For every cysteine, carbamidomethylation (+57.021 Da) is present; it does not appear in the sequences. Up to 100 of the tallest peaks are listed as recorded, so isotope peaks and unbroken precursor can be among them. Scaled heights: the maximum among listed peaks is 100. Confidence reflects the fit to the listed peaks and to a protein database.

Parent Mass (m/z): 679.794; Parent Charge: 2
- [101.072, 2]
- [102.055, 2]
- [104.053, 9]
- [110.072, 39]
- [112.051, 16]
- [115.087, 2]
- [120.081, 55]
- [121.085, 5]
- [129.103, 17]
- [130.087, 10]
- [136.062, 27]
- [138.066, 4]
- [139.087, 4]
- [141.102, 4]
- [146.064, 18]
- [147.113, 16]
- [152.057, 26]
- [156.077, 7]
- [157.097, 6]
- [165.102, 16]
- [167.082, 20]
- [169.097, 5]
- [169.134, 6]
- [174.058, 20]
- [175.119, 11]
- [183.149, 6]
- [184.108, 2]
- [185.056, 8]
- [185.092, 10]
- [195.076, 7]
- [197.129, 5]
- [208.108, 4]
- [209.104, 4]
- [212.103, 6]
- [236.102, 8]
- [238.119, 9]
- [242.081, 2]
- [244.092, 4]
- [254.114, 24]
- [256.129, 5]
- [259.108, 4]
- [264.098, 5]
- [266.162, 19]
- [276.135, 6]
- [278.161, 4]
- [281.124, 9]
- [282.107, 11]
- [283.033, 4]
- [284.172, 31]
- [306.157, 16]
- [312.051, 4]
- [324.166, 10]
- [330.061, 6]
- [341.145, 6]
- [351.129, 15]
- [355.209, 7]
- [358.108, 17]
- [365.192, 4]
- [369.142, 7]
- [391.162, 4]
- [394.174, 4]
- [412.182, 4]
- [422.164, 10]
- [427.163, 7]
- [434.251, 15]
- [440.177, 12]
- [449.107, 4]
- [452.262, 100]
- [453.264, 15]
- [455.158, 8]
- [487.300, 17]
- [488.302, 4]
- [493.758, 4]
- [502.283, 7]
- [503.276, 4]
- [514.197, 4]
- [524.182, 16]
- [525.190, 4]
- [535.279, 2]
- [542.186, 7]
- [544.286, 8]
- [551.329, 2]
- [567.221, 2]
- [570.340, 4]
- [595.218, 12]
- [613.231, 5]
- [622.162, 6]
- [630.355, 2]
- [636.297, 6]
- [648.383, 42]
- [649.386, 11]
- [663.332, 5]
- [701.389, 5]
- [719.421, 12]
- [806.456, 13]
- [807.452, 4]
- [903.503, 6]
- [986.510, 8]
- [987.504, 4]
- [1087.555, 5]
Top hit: (ac)-MDS(ph)PSAPVPAHK 0.99
Modified residues: acetylation on the N-terminus and phosphorylation on S3
Molecular formula: C55H88N15O21PS
Theoretical neutral mass: 1357.5738 Da
Matched intensity: 46%
Protein's organism: Neurospora crassa
Explained peaks: 104.053 immonium M, 110.072 immonium H, 129.103 y1-H2O, 130.087 y1-NH3, 146.064 a1, 147.113 y1, 174.058 b1, 238.119 int. PSA-H2O, 256.129 int. PSA, 266.162 y2-H2O, 284.172 y2, 306.157 int. PAH, 355.209 y3, 358.108 b3-H3PO4, 434.251 y4-H2O, 452.262 y4, 453.264 y4 M+1, 455.158 b4-H3PO4, 544.286 y11-H3PO4 2+, 551.329 y5, 613.231 b6-H3PO4, 622.162 b5-H2O, 648.383 y6, 649.386 y6 M+1, 719.421 y7, 806.456 y8, 807.452 y8 M+1, 903.503 y9, 1087.555 y11-H3PO4

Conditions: Origin (species): Neurospora crassa. Recorded for this sample: strain: FGSC 2489; genotype: wild type; medium: Vogel's salts, pre-grown on 2% sucrose; treatment: D-glucose; dose: 2 mM; time: 2 minute; extract: IMAC phosphopeptide enrichment. The protease here was trypsin. The mass spectrometer used for acquisition was Q Exactive.